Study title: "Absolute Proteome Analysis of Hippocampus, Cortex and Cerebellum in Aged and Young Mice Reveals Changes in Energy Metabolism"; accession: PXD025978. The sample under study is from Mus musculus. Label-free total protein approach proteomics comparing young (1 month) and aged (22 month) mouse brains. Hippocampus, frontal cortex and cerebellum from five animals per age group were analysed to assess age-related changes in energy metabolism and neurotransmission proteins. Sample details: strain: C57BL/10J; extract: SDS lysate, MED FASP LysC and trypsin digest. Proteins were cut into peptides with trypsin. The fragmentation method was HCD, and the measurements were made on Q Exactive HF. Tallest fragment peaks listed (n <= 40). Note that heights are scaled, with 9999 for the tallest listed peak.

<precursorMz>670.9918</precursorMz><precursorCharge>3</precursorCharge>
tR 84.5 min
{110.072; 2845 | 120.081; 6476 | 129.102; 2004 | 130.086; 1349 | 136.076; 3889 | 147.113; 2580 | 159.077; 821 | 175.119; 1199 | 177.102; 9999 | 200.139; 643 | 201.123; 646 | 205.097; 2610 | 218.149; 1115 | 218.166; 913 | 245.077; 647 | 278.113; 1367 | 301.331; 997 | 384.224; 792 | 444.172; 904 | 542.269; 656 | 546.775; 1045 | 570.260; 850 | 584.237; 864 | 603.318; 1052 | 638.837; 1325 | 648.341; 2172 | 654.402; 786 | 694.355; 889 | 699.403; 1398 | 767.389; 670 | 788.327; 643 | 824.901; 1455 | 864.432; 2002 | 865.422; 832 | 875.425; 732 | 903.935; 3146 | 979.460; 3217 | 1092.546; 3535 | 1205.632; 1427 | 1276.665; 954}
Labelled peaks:
m/z 120.081: Imm-F
m/z 129.102: y1-H2O
m/z 130.086: y1-NH3
m/z 147.113: y1
m/z 159.077: internal-GT
m/z 177.102: a2
m/z 205.097: b2
m/z 245.077: internal-DE
m/z 444.172: internal-DEQA
m/z 546.775: y10++
m/z 603.318: y11++
m/z 638.837: y12++
m/z 648.341: y6
m/z 694.355: y13-NH3++
m/z 767.389: y14++
m/z 788.327: b8-H2O
m/z 824.901: y15++
m/z 864.432: y8
m/z 875.425: y16++
m/z 903.935: y17++
m/z 979.460: y9
m/z 1092.546: y10
m/z 1205.632: y11
m/z 1276.665: y12
Best hit: GFGTDEQAIIDCLGSRSNK [very high]
Molecular formula: C83H135N25O31S
Precursor mass error: +2.9 ppm
Bond coverage: 11 of 18
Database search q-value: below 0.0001
Measured neutral mass: 2009.954 Da
Order not fixed by the main ion series: G1-F2, E6-Q7, C12-L13, G14-N18